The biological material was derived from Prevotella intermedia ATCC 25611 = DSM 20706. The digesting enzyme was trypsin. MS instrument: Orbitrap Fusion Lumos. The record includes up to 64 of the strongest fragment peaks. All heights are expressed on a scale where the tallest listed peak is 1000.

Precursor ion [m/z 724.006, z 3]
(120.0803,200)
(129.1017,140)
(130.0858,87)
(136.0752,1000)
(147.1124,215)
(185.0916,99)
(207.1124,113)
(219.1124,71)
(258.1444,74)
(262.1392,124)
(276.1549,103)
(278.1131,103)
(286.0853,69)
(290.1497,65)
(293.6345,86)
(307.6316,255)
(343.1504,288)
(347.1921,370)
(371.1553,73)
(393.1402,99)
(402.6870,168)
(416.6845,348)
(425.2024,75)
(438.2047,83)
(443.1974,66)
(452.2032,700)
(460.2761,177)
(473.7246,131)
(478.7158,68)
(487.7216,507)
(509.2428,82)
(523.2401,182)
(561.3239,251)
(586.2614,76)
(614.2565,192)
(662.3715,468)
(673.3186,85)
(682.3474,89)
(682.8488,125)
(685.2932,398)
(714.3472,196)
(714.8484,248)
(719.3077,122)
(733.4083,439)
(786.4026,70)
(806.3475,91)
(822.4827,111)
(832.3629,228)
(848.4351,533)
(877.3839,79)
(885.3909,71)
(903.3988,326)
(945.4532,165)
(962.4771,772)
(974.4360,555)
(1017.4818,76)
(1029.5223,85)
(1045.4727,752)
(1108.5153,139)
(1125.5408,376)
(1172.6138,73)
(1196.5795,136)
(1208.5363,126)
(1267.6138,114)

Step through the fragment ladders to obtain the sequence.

Precursor: m/z 724.006; charge: 3+; neutral mass: 2168.996 Da.

y series, C-terminal end first, starting from the mass of water plus a proton (19.018):
y1 147.1124: +128.0946 = K
y2 276.1549: +129.0425 = E
y3 347.1921: +71.0372 = A
y4 460.2761: +113.0840 = L/I
y5 561.3239: +101.0478 = T
y6 662.3715: +101.0476 = T
y7 733.4083: +71.0368 = A
y8 848.4351: +115.0268 = D
y9 962.4771: +114.0420 = N
y10 1125.5408: +163.0637 = Y
y11 1196.5795: +71.0387 = A
y12 1267.6138: +71.0343 = A
Final y -> MH+: 902.39 = a gap, not read here

b series, N-terminal end first, starting from the mass of a proton (1.007):
b2 185.0916: +184.0843 = a gap, perhaps P + S
b ion 614.2565: +429.1649 = a gap, not read here
b ion 685.2932: +71.0367 = A
b ion 832.3629: +147.0697 = F
b ion 903.3988: +71.0359 = A
b ion 974.4360: +71.0372 = A
b ion 1045.4727: +71.0367 = A
b ion 1208.5363: +163.0636 = Y

These singly charged ions give only part of the sequence: <gap 184.0843><gap 429.1649>AFAAAYNDATTLAEK. Each L may be isoleucine.

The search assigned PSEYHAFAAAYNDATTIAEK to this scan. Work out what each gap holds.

- PS: calculated 184.085, observed 184.0843
- EYH: calculated 429.165, observed 429.1649
The whole peptide comes to 2169.001 Da, against 2168.996 measured.

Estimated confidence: confident
Fragment annotation:
120.0803	F immonium
129.1017	y1-H2O
130.0858	y1-NH3
136.0752	Y immonium
147.1124	y1
185.0916	b2
219.1124	internal AF
258.1444	y2-H2O
276.1549	y2
278.1131	internal YN
290.1497	internal AFA
307.6316	b5++
343.1504	b6++
347.1921	y3
393.1402	internal YND
416.6845	b7++
443.1974	b8-H2O++
452.2032	b8++
460.2761	y4
478.7158	b9-H2O++
487.7216	b9++
523.2401	b10++
561.3239	y5
586.2614	a5
614.2565	b5
662.3715	y6
685.2932	b6
719.3077	b13++
733.4083	y7
832.3629	b7
848.4351	y8
885.3909	b8-H2O
903.3988	b8
945.4532	y9-NH3
962.4771	y9
974.4360	b9
1017.4818	a10
1045.4727	b10
1108.5153	y10-NH3
1125.5408	y10
1196.5795	y11
1208.5363	b11
1267.6138	y12